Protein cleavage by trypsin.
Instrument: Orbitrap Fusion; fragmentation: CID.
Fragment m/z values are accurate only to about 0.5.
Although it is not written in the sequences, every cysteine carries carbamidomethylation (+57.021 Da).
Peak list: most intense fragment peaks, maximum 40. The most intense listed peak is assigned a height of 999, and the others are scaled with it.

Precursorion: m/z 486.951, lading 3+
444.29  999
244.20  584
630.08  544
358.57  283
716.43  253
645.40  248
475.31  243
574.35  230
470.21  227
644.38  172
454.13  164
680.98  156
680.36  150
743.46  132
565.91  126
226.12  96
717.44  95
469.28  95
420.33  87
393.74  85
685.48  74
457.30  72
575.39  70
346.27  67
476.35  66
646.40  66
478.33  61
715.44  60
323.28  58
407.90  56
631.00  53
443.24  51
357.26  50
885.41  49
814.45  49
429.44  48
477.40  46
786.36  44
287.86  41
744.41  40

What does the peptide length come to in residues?
14 residues long.

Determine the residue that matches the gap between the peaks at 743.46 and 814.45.
The spacing of 70.99 matches alanine (A), whose residue mass is 71.04.

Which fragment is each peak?
  346.27 y3 +AKK
  475.31 y4 +E
  574.35 y5 +V
  645.40 y6 +A
  716.43 y7 +A
  358.57 y7²⁺
  565.91 y11²⁺
  630.08 y12²⁺ +K
  420.33 y12³⁺
  680.36 y13²⁺ +T
  454.13 y13³⁺
  644.38 b6
  743.46 b7 +V
  814.45 b8 +A
  407.90 b8²⁺
  885.41 b9 +A
  443.24 b9²⁺
  457.30 y4-H2O
  476.35 y4 isotope
  575.39 y5 isotope
  646.40 y6 isotope
  717.44 y7 isotope
  744.41 b7 isotope

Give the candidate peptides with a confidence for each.
VTKEDAVAAVEAKK
Match confidence: very high, 99%

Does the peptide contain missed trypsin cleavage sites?
Yes, 2; the enzyme did not cut after K3 and K13.

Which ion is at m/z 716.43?
Ion y7 is the peak at m/z 716.43: the last 7 residues (AAVEAKK), charge 1+.